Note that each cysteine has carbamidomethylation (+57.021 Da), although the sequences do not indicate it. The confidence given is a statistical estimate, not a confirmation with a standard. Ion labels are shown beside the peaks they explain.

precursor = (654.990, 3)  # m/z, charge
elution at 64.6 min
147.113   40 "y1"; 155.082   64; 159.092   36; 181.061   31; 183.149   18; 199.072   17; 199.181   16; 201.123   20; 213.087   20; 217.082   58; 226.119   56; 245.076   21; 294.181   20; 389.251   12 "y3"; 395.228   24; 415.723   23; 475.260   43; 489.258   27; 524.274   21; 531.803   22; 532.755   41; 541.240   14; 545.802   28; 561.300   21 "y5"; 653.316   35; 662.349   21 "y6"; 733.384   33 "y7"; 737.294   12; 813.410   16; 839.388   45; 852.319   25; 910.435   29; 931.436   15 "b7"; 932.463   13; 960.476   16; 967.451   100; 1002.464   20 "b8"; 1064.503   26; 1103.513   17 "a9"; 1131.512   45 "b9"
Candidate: GDYYRYLAEVATGDNKK, 0.99
Backbone bonds with an ion: 8 of 16
Further peaks fit a co-eluting peptide: DEPGAWEETFK [z=2] - 245.076 -> b2; 294.181 -> y2; 395.228 -> y3; 524.274 -> y4; 653.316 -> y5; 910.435 -> y7; 967.451 -> y8; 1064.503 -> y9

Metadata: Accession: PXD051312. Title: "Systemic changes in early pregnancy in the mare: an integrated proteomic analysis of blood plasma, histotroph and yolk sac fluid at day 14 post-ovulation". Sampled organism(s): Equus caballus. Digestion was done with trypsin. Fragmentation used: HCD.